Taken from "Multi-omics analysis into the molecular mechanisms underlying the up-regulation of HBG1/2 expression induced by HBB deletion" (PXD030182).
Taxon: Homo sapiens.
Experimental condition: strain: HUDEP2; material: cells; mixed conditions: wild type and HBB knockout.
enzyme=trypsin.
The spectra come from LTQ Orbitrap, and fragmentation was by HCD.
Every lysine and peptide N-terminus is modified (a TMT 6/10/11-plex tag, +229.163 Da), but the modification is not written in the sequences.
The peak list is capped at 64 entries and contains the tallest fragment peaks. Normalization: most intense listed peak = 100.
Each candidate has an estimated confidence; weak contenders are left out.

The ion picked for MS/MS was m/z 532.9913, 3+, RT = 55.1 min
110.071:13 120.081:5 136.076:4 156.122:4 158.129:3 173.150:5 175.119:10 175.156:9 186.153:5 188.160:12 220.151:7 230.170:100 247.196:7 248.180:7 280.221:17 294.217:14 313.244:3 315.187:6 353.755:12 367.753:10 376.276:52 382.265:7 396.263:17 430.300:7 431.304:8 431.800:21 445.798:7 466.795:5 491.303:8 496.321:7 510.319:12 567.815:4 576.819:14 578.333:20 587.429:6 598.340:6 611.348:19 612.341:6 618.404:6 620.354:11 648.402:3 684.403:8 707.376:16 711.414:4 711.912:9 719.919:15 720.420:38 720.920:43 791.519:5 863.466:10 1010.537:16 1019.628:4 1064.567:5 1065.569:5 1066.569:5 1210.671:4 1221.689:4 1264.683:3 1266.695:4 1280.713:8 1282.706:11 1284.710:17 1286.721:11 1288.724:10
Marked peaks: 376.276 y1 +K, 491.303 y2 +D, 578.333 y3 +S, 707.376 y4 +E, 863.466 y6 +GV, 1010.537 y7 +F, 587.429 b1 +K, 294.217 b1++, 367.753 b2++ +F, 791.519 b3 +G, 396.263 b3++, 445.798 b4++ +V, 1019.628 b5 +E, 510.319 b5++, 1221.689 b7 +SD, 611.348 b7++, 120.081 imm(F), 230.170 intact tag
Putative peptide: KFGVESDK
Match confidence: confident, 99%
Formula: C64[13C]12H124N13[15N]3O20
Calculated monoisotopic mass: 1595.9491 Da
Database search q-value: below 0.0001
Residues the ladder does not order: none